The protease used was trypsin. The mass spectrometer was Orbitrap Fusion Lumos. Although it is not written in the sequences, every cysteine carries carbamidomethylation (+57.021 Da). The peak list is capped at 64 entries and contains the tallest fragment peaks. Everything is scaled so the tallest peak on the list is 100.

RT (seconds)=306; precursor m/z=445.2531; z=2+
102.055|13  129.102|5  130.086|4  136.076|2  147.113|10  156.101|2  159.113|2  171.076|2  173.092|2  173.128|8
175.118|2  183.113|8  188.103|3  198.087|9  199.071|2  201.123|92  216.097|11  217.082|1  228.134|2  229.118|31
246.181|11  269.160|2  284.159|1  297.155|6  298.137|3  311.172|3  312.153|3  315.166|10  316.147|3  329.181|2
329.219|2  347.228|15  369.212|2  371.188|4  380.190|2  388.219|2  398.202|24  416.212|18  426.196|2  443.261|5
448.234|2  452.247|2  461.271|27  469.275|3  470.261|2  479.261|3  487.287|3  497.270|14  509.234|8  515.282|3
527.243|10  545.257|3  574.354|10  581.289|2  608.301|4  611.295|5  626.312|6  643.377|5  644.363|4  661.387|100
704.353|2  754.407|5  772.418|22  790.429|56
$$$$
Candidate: VESINTVK
Estimated probability: 0.99
Explained intensity: 78%
Bonds covered: 7 of 7
Fragment matches: [(661.387, "y6"), (201.123, "a2"), (790.429, "y7"), (229.118, "b2"), (461.271, "y4"), (772.418, "y7-H2O"), (416.212, "int. SINT"), (347.228, "y3"), (102.055, "immonium E"), (216.097, "int. NT"), (246.181, "y2"), (147.113, "y1"), (574.354, "y5"), (315.166, "int. SIN"), (198.087, "int. NT-H2O"), (297.155, "int. SIN-H2O"), (626.312, "b6-H2O"), (443.261, "y4-H2O"), (129.102, "y1-H2O"), (643.377, "y6-H2O"), (130.086, "y1-NH3"), (644.363, "y6-NH3"), (298.137, "b3-H2O"), (316.147, "b3"), (188.103, "int. NT-CO"), (311.172, "int. INT-H2O"), (228.134, "int. IN"), (199.071, "int. ES-H2O"), (329.181, "int. INT"), (329.219, "y3-H2O"), (217.082, "int. ES")]